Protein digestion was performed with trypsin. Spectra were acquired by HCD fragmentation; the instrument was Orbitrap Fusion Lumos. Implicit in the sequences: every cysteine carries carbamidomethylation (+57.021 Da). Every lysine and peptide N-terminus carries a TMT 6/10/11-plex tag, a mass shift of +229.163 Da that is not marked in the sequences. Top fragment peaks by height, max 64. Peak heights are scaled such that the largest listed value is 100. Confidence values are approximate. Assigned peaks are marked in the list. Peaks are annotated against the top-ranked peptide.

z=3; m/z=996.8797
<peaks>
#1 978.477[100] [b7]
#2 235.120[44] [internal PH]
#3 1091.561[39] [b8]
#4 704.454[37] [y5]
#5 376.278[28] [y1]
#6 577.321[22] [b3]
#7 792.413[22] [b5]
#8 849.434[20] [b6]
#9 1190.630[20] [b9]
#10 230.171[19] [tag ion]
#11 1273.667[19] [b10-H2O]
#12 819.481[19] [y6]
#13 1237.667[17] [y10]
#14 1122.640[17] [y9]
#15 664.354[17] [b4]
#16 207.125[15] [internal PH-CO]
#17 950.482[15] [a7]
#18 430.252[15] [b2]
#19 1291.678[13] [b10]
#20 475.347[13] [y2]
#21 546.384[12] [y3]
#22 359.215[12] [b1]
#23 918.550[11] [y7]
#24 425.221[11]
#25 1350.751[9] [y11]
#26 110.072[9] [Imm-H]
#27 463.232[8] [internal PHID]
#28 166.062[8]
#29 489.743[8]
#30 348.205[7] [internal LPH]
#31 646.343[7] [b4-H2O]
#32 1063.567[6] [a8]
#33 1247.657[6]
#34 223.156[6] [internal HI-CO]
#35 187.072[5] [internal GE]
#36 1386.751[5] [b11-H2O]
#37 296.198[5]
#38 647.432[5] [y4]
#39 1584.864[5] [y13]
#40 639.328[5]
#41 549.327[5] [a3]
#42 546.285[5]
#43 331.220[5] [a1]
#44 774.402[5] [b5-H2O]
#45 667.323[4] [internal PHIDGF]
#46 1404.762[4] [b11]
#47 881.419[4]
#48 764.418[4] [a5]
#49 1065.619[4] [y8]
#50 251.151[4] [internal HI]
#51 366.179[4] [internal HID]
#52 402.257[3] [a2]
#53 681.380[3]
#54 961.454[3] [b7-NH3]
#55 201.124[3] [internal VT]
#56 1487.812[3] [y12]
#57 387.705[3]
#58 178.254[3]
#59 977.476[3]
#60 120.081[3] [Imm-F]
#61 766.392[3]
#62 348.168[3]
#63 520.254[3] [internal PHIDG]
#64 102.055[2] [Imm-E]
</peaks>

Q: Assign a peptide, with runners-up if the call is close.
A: EAFSQGEIVTLPHIDGFVDGTAVK (confidence 99%)

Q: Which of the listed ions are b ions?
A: b1, b2, b3, b4, b5, b6, b7, b8, b9, b10 and b11.

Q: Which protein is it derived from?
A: L-threonine dehydratase (ilvA, B8FYH6), residues 217 to 240.

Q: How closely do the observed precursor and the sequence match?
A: Theoretical m/z 996.8743; mass error +5.4 ppm.